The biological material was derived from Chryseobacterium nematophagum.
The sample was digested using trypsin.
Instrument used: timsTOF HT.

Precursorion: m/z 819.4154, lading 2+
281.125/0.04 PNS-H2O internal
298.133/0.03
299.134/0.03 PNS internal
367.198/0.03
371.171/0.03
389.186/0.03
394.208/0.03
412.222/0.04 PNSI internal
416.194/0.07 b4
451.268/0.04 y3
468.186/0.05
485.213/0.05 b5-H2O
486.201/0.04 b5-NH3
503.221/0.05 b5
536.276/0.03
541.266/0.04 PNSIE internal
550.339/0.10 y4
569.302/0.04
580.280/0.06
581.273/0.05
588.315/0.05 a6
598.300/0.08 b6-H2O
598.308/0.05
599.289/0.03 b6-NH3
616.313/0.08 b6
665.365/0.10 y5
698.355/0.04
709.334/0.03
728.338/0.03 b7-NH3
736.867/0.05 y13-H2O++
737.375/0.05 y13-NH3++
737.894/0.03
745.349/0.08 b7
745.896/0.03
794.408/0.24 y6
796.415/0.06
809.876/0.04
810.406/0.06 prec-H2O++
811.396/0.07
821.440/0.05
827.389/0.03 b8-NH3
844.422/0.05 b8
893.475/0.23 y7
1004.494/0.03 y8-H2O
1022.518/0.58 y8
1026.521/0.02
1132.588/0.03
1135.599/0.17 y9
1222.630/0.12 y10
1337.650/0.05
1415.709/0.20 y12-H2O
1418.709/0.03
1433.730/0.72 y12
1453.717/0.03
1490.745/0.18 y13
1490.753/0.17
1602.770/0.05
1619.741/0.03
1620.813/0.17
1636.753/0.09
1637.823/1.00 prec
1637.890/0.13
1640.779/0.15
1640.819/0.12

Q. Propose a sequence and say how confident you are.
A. FGPNSIEVEDVYLR
Match confidence: confident, 99%

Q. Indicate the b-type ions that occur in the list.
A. b4, b5, b6, b7 and b8.

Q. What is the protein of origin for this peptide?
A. Alkaline phosphatase family protein (D1632_07150, A0A3M7LBP6), residues 313 to 326 (not unique: other genes encoding it, 1).

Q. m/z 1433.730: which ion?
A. That's y12 at m/z 1433.730, in other words the last 12 residues (PNSIEVEDVYLR), charge 1+.